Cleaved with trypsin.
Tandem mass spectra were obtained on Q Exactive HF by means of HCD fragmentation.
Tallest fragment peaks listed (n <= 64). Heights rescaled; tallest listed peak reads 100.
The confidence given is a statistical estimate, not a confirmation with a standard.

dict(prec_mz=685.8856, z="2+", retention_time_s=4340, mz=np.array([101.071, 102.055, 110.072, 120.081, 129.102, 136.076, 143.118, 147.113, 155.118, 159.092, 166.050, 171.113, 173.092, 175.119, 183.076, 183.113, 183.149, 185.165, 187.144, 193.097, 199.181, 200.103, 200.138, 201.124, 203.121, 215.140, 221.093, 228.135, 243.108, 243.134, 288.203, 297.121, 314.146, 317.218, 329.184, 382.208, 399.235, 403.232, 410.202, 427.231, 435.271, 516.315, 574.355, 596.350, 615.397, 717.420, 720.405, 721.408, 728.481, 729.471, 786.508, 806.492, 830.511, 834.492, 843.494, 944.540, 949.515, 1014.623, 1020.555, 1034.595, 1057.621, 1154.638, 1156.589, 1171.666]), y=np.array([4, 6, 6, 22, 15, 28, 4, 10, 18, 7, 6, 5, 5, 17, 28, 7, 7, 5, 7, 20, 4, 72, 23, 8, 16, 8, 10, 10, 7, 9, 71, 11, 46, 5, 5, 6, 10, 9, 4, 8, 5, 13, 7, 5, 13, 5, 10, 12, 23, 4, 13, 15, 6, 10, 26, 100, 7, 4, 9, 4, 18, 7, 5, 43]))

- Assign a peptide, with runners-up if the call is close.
  AQNITDLVLDLR
Estimated confidence: 99%

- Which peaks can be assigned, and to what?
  {"101.071": "imm Q", "175.119": "y1", "183.076": "b2-NH3", "187.144": "int IT-CO", "200.103": "b2", "200.138": "int NI-CO", "215.140": "int IT", "228.135": "int NI", "243.108": "int QN", "288.203": "y2", "297.121": "b3-NH3", "314.146": "b3", "329.184": "int NIT", "399.235": "a4", "403.232": "y3", "410.202": "b4-NH3", "427.231": "b4", "516.315": "y4", "843.494": "y7", "944.540": "y8", "1057.621": "y9", "1154.638": "y10-NH3", "1171.666": "y10"}